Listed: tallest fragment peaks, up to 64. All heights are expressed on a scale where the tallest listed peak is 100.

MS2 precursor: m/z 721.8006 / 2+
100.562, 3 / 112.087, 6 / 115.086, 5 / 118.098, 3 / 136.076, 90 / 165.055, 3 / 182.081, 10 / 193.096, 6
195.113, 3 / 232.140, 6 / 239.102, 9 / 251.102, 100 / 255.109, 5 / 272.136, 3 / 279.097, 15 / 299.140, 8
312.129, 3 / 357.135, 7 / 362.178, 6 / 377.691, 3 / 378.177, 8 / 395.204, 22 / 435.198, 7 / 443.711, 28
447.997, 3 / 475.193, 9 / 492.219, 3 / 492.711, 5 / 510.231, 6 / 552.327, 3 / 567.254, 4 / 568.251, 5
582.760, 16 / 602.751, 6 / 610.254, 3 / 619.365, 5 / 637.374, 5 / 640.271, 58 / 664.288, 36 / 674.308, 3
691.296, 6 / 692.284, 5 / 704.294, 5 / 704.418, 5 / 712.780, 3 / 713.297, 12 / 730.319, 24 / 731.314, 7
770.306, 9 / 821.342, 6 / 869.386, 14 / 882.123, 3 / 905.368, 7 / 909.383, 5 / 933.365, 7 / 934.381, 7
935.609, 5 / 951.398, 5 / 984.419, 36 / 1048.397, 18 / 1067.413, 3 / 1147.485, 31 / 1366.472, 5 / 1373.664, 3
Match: DYYDRGYDRGY
How sure: very strong, 99%
Mass error: -2.2 ppm | Bond coverage: 9 of 10 | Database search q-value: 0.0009 | From protein: Transformer-2 protein homolog beta (TRA2B, P62995) | Position in protein: 220-230 | Stretches of unproven order: Y3-D4
Annotated peaks:
112.087	R-NH3 immonium
136.076	Y immonium
182.081	y_1
239.102	y_2
251.102	a_2
272.136	internal DR
279.097	b_2
378.177	y_3-NH3
395.204	y_3
435.198	y_7-NH3++
443.711	y_7++
492.219	y_4-H2O
492.711	y_8-NH3++
510.231	y_4
582.760	y_9++
602.751	b_9++
664.288	y_10++
713.297	b_5
730.319	y_6
770.306	b_6
869.386	y_7-NH3
933.365	b_7
984.419	y_8-NH3
1048.397	b_8
1147.485	y_9-NH3

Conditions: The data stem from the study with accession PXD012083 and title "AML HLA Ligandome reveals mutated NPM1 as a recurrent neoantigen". Species sampled: Homo sapiens. The sample: material: peripheral blood mononuclear cells; clinical group: acute myeloid leukemia; extract: HLA-bound peptides (immunoprecipitation). Enzyme field: none; sample not digested. Fragmentation | HCD.